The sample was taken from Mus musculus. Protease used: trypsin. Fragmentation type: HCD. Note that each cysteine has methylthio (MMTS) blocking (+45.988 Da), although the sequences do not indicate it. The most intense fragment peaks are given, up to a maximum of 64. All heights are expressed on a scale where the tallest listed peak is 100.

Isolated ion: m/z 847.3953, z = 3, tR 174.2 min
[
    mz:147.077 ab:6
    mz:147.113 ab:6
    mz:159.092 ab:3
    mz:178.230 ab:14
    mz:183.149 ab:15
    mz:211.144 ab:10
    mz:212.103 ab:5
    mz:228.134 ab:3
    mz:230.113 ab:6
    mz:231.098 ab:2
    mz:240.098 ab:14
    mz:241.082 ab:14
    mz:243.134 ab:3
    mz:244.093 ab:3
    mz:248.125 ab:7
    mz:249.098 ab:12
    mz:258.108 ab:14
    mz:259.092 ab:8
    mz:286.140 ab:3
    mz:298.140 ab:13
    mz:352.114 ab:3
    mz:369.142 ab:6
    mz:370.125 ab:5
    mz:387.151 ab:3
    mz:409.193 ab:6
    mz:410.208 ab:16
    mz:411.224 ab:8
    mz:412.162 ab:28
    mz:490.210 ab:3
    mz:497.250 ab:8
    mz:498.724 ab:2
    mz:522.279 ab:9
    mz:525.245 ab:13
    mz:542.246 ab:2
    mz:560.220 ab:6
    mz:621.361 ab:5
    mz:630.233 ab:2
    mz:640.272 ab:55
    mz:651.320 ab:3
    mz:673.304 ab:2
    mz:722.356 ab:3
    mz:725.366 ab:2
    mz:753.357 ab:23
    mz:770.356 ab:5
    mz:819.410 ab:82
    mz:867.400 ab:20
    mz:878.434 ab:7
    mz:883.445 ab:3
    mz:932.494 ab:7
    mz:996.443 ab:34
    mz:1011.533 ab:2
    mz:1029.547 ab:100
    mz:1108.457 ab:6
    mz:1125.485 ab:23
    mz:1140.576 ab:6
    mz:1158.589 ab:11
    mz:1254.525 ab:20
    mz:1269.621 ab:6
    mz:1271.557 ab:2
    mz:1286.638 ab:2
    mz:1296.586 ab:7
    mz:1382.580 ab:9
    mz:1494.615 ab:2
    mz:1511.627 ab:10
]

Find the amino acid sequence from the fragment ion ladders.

Taking the precursor at m/z 847.3953 with its charge of 3+, we get a neutral mass of 2539.164 Da.

From a start of water plus a proton (19.018), the y ions read from the C-terminal end:
y1 147.113: +128.095 = K
y3 409.193: +262.080 = a gap that fits C(+45.99) + L/I, or D + F, or D + M(+15.99), or M + M (order open)
y4 522.279: +113.086 = L/I
y5 651.320: +129.041 = E
y6 722.356: +71.036 = A
y7 819.410: +97.054 = P
y8 932.494: +113.084 = L/I
y9 1029.547: +97.053 = P
y10 1158.589: +129.042 = E
y11 1286.638: +128.049 = Q
Mass difference, last y ion to MH+: 1253.53 = a stretch of undetermined residues

b ladder from the N-terminus, baseline proton = 1.007:
b2 249.098: +248.091 = a gap that fits M(+15.99) + T (order open)
b3 412.162: +163.064 = Y
b4 525.245: +113.083 = L/I
b5 640.272: +115.027 = D
b6 753.357: +113.085 = L/I
b7 867.400: +114.043 = N
b8 996.443: +129.043 = E
b9 1125.485: +129.042 = E
b10 1254.525: +129.040 = E
b11 1382.580: +128.055 = Q
b12 1511.627: +129.047 = E

The steps fix [gap 248.091]YLDLNEEEQEPLPAEL[gap 262.080]K, where a mass stands for residues that they leave open. I and L are not distinguished.

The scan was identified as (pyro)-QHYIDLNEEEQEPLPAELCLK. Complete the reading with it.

Gap 248.091 -> (pyro)-QH (248.091)
Gap 262.080 -> C(mmts)L (262.081)
Its calculated mass is 2539.161 Da, and the precursor gives 2539.164.

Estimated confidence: confident
Matched peaks:
y1 147.11
y3 409.19
y4 522.28
y5 651.32
y6 722.36
y7 819.41
y7²⁺ 410.21
y8 932.49
y9 1029.55
y10 1158.59
y11 1286.64
b2 249.10
b3 412.16
b4 525.25
b5 640.27
b6 753.36
b7 867.40
b8 996.44
b8²⁺ 498.72
b9 1125.49
b10 1254.53
b11 1382.58
b12 1511.63
y9-H2O 1011.53
y10-H2O 1140.58
y11-NH3 1269.62
b8-NH3²⁺ 490.21
b9-NH3 1108.46
a4 497.25
a6 725.37
internal PL-CO 183.15
internal PL 211.14
internal LN 228.13
internal EQ-CO 230.11
internal EE-CO 231.10
internal EQ-H2O 240.10
internal EE-H2O 241.08
internal EL 243.13
internal NE 244.09
internal EQ 258.11
internal EE 259.09
internal PAE 298.14
internal EEQ-H2O 369.14
internal EEQ 387.15
internal LPAE 411.22
internal PAELC 560.22
internal PLPAEL 621.36
internal PAELCL 673.30